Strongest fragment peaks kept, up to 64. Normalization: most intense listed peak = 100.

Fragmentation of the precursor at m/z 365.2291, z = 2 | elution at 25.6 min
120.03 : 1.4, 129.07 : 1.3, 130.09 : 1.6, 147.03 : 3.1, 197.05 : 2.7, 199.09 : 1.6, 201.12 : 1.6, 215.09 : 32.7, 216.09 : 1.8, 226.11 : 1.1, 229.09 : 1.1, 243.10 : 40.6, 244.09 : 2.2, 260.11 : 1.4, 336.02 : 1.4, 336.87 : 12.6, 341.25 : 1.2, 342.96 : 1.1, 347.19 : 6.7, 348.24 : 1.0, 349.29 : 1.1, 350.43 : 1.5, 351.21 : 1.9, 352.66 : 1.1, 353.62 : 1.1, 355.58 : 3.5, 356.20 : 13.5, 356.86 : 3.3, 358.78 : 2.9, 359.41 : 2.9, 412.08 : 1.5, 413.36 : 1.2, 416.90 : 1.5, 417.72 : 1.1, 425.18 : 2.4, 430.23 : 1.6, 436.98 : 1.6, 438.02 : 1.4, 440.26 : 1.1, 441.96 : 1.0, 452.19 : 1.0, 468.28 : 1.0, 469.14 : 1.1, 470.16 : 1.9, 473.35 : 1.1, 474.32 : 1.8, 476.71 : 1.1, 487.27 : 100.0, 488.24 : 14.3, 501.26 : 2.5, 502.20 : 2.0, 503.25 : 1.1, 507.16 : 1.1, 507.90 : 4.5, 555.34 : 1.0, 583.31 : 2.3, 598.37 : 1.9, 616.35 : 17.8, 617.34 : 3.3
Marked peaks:
147.03  y1 +K
487.27  y5
616.35  y6 +E
243.10  b2 +LE
356.20  b3 +L
583.31  b6 +GGL
215.09  a2
488.24  y5 isotope
617.34  y6 isotope
Sequence: LELGGLK - good, 85%; IEGGIIK - speculative, 5%
More than one sequence is compatible with the scan.
Elemental formula: C33H60N8O10 | Calculated monoisotopic mass: 728.4432 Da | Error: +0.6 ppm | Matched intensity: 70% | Backbone bonds with an ion: 4 of 6 | Observed mass: 728.444 Da | Order not shown by the fragments: G4-L6

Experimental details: The mass spectrometer used was Orbitrap Fusion ETD, with CID as the fragmentation method. Low-resolution MS/MS; allow 0.5 m/z on fragment masses. Source: synthetic peptides.